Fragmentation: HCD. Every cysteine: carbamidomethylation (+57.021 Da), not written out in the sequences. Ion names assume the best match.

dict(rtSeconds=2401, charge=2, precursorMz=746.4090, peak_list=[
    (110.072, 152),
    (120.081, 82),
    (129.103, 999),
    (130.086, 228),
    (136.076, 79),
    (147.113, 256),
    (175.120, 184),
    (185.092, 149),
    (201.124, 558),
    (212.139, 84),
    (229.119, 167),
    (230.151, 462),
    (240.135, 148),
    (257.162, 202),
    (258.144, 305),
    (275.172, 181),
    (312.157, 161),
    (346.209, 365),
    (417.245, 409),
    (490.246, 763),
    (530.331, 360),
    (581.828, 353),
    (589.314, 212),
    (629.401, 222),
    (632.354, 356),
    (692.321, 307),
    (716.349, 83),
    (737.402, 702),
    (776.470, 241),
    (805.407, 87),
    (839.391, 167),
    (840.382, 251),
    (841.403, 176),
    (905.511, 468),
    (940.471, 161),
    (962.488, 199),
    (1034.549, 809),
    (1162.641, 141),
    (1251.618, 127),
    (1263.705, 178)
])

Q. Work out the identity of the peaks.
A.
y1 +K: 147.11
y2 +Q: 275.17
y3 +A: 346.21
y4 +A: 417.25
y5 +L: 530.33
y6 +V: 629.40
y7 +F: 776.47
y8 +E: 905.51
y9 +E: 1034.55
y10 +K: 1162.64
y10^2+: 581.83
y11 +T: 1263.71
y11^2+: 632.35
b2 +EV: 229.12
b6: 716.35
b8 +FV: 962.49
y1-H2O: 129.10
y1-NH3: 130.09
y2-H2O: 257.16
y2-NH3: 258.14
b3-H2O: 312.16
a2: 201.12
precursor-H2O^2+: 737.40
int TK-H2O: 212.14
int TK: 230.15
immonium F: 120.08

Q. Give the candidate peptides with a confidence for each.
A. EVTKEEFVLAAQK
Estimated probability: 99%